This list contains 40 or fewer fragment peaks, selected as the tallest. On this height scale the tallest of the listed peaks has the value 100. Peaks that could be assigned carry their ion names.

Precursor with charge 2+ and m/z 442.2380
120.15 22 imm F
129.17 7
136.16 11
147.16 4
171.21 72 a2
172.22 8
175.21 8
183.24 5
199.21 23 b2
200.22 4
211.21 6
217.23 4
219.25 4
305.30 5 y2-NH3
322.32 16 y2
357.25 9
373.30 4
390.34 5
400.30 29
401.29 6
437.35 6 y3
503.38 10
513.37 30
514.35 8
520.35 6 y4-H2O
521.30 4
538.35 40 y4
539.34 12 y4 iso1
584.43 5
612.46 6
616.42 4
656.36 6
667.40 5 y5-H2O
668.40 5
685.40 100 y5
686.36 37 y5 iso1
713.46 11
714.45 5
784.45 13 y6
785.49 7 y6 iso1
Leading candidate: VVFTDRF
How sure: 99%
Mods: none; Calculated monoisotopic mass: 882.4600 Da; Explained intensity: 64%; Backbone bonds with an ion: 5 of 6; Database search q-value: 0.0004; Order not shown by the fragments: R6-F7

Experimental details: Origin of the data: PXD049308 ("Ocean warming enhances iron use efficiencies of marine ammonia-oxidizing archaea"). This one is from Nitrosopumilus maritimus SCM1. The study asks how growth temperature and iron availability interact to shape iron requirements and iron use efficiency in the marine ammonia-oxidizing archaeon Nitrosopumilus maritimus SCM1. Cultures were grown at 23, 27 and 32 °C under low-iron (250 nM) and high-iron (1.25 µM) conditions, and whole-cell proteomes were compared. Sample details: strain: SCM1; material: whole cells; medium: trace metal clean medium with 1 mM ammonia. Enzymatic digestion was performed using trypsin. The peptides were measured on Orbitrap Fusion. Fragments were measured at unit resolution, so match them within 0.5 m/z.